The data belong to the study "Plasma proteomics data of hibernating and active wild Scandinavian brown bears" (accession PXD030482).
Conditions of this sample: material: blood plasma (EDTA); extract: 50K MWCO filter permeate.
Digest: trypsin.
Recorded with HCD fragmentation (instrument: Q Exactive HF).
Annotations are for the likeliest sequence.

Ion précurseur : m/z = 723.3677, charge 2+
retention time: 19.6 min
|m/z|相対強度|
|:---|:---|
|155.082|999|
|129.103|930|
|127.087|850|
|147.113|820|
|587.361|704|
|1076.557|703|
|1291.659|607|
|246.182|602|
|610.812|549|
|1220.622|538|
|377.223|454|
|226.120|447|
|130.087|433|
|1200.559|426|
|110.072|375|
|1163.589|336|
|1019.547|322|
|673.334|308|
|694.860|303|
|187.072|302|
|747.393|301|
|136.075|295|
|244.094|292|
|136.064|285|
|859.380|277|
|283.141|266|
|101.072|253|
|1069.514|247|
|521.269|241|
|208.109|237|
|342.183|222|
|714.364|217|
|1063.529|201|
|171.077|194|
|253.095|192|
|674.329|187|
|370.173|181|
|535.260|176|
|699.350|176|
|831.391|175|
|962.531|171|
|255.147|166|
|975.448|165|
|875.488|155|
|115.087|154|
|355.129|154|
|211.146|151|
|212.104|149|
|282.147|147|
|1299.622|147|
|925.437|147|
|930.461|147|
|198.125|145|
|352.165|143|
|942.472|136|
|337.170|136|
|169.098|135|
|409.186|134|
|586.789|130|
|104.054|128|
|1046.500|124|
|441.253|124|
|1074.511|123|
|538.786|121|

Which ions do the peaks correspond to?
y1+ at 147.113, y2+ at 246.182, y3+ at 377.223, y5+ at 587.361, y6+ at 747.393, y7+ at 875.488, y9+ at 1019.547, y10+ at 1076.557, y10++ at 538.786, y11+ at 1163.589, y12+ at 1220.622, y12++ at 610.812, y13+ at 1291.659, y14++ at 694.860, b2+ at 155.082, b3+ at 226.120, b4+ at 283.141, b5+ at 370.173, b9+ at 699.350, b10+ at 859.380, b12+ at 1069.514, b12++ at 535.260, b13+ at 1200.559, b14+ at 1299.622, y1-H2O+ at 129.103, y1-NH3+ at 130.087, b3-H2O+ at 208.109, b5-H2O+ at 352.165, b6-H2O+ at 409.186, a2+ at 127.087, a3+ at 198.125, a4+ at 255.147, precursor-H2O++ at 714.364, int. PA at 169.098, int. PL at 211.146, int. PLM at 342.183, int. PLMV at 441.253, immonium M at 104.054

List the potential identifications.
{"GPAGSGGSKC(+57.02)PLMVK": "99%"}

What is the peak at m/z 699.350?
At m/z 699.350: b9+, corresponding to the first 9 residues (GPAGSGGSK), charge 1+.